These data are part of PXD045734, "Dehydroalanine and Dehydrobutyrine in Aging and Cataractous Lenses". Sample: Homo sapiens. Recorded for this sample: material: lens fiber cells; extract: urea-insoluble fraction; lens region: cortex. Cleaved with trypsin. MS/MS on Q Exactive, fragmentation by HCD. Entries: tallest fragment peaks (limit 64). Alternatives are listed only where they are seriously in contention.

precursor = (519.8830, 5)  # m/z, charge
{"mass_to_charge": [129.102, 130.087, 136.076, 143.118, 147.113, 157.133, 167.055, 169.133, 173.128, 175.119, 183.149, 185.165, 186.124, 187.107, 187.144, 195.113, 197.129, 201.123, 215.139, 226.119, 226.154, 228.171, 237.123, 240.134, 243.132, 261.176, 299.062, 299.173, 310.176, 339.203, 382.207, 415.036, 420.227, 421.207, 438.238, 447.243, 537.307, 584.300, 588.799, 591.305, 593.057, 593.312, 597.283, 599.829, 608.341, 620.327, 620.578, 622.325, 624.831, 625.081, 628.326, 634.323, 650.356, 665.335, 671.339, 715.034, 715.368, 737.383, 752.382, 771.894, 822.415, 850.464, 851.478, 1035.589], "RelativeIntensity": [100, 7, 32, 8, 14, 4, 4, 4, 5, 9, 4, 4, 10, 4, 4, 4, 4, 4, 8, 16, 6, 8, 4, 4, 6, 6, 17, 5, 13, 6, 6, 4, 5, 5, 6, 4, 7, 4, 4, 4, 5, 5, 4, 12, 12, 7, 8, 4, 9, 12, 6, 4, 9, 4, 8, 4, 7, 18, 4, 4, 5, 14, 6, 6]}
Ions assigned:
147.11 y1 +K
310.18 y2 +Y
438.24 y3 +Q
537.31 y4 +V
608.34 y5 +A
737.38 y6 +E
850.46 y7 +L
1035.59 y9 +GK
599.83 y10++ +Y
650.36 y11++ +T
771.89 y13++ +NE
822.42 y14++ +T
591.31 y15+++ +K
634.32 y16+++ +E
715.03 y18+++ +LE
228.17 b2 +VK
620.33 b16+++
129.10 y1-H2O
130.09 y1-NH3
420.23 y3-H2O
421.21 y3-NH3
339.20 b6-H2O++
299.17 int. AVQ
136.08 Y immonium
715.37 y18+++ 13C
Best hit: VKPQLEEKTNETYGKLEAVQYK - 0.99
Elemental formula: C116H187N29O38; Monoisotopic mass: 2594.3592 Da; Precursor mass error: +7.5 ppm; Protein match: Cystatin-A (CSTA, P01040); Residues: 23-44; Order not fixed by the main ion series: V1-K2, P3-Q4, L5-E6, N10-E11, G14-K15